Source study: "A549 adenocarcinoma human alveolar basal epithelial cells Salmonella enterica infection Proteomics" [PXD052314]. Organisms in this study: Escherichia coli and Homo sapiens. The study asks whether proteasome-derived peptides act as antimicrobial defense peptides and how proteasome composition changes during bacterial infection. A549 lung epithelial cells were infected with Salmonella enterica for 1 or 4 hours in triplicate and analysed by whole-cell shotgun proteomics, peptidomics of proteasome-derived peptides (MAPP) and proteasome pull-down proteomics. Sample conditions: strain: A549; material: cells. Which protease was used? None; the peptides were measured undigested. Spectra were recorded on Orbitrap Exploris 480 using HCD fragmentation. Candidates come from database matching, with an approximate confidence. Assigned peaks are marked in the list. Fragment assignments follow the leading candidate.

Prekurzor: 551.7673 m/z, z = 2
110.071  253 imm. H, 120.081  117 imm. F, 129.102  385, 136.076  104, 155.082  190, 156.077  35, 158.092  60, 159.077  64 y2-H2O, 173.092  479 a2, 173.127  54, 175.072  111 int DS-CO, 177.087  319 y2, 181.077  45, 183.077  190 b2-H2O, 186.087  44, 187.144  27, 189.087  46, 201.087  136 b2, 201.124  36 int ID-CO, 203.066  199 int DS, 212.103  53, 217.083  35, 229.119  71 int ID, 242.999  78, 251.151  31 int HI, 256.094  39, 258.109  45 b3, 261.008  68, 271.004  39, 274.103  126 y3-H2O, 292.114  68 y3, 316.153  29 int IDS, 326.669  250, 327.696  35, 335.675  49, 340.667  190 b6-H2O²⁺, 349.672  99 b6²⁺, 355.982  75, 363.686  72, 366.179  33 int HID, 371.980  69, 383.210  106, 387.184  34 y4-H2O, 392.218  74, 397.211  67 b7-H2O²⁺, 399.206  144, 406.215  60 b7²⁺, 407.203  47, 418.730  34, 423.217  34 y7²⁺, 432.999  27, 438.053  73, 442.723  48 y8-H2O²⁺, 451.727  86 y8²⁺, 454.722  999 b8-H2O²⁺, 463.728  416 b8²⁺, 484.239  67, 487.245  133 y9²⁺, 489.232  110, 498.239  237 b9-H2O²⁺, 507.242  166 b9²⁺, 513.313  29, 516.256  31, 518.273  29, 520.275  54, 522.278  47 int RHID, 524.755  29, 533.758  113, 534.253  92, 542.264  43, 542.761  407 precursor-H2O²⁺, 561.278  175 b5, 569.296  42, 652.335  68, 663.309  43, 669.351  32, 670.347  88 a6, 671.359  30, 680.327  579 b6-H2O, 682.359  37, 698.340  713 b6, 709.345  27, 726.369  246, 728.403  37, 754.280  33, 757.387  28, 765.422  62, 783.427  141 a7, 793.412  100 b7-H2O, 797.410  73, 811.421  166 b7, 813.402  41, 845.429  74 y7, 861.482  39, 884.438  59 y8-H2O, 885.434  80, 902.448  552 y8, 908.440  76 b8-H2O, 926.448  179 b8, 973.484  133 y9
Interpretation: EAGFRHIDSA
Match confidence: 99%
Theoretical neutral mass: 1101.5203 Da | Error: -0.2 ppm | Intensity explained: 68% | Bond coverage: 8 of 9 | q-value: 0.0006 | Precursor neutral mass: 1101.520 Da